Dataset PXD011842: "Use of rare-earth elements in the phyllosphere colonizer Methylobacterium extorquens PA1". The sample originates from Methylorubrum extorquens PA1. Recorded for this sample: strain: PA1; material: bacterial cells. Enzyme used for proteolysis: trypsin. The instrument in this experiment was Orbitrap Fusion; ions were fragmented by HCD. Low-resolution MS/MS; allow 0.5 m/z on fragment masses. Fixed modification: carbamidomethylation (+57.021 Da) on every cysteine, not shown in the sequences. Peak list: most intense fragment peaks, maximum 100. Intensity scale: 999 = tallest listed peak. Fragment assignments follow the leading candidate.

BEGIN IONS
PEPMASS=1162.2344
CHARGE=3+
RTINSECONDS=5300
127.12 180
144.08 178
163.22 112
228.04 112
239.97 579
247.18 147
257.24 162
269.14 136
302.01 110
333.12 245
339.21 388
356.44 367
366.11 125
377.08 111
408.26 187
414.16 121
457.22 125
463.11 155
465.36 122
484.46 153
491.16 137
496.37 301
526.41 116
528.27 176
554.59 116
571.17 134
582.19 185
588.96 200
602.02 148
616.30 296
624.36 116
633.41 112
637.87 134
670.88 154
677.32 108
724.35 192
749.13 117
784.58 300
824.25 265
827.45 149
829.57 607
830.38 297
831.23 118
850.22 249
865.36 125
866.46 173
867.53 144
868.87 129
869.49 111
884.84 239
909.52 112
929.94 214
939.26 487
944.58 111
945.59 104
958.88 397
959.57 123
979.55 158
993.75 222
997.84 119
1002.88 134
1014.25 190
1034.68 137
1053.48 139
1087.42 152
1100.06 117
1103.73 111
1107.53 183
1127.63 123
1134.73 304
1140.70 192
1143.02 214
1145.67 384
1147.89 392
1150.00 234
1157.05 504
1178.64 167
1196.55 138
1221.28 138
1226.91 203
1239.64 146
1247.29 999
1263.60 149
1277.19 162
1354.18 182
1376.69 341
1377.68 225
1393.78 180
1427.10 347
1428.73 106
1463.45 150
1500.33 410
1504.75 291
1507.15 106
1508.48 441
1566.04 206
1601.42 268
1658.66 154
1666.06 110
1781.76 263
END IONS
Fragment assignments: [(829.57, "y7"), (939.26, "y17²⁺"), (1508.48, "y28²⁺"), (339.21, "b3-NH3"), (356.44, "b3"), (1427.10, "y27²⁺"), (1376.69, "y12"), (830.38, "y7+i"), (616.30, "b5-NH3"), (1504.75, "y13"), (333.12, "y2"), (1377.68, "y12+i"), (1107.53, "b10"), (144.08, "a1"), (257.24, "a2"), (1263.60, "b12"), (554.59, "b10²⁺"), (633.41, "b5"), (944.58, "y8")]
Likeliest peptide: K(carb)LANYTQMGGGVVVFSLDGKGPYDDPNVGEWK (very weak)